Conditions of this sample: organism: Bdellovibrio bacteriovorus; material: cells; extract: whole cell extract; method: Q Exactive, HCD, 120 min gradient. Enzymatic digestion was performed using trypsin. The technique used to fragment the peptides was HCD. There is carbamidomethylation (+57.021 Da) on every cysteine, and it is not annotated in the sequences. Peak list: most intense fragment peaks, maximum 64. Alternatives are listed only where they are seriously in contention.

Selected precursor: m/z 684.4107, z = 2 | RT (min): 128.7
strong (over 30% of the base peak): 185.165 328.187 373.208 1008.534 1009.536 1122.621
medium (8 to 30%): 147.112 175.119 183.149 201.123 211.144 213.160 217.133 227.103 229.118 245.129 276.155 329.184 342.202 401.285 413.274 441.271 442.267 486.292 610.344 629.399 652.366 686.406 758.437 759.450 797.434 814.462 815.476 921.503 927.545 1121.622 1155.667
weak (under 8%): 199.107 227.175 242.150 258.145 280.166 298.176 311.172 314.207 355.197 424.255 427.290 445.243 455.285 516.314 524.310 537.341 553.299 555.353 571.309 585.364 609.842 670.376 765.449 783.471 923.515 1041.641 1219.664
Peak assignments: 147.112 (y1 +K) | 276.155 (y2 +E) | 373.208 (y3 +P) | 486.292 (y4 +I) | 585.364 (y5 +V) | 686.406 (y6 +T) | 814.462 (y7 +Q) | 927.545 (y8 +L) | 1155.667 (y10 +DL) | 213.160 (b2 +VL) | 328.187 (b3 +D) | 441.271 (b4 +L) | 258.145 (y2-H2O) | 355.197 (y3-H2O) | 797.434 (y7-NH3) | 765.449 (b7-H2O) | 185.165 (a2) | 413.274 (a4) | 183.149 (IP-CO internal) | 199.107 (PE-CO internal) | 201.123 (TV internal) | 211.144 (IP internal) | 227.103 (PE internal) | 227.175 (LL internal) | 229.118 (LD internal) | 242.150 (LQ internal) | 311.172 (QTV-H2O internal) | 314.207 (TVI internal) | 329.184 (QTV internal) | 342.202 (LDL internal) | 442.267 (LQTV internal) | 455.285 (LDLL internal)
Proposed peptide: VLDLLQTVIPEK
How sure: near certain
Other possibilities: none
Mods: none
Formula: C63H110N14O19
Error: -0.2 ppm
Explained intensity: 55%
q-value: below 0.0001
From protein: Fimbrial assembly protein (B9G79_14195, A0A1Z3NB10)
Location: 122-133
Organism: Bdellovibrio bacteriovorus
Measured neutral mass: 1366.807 Da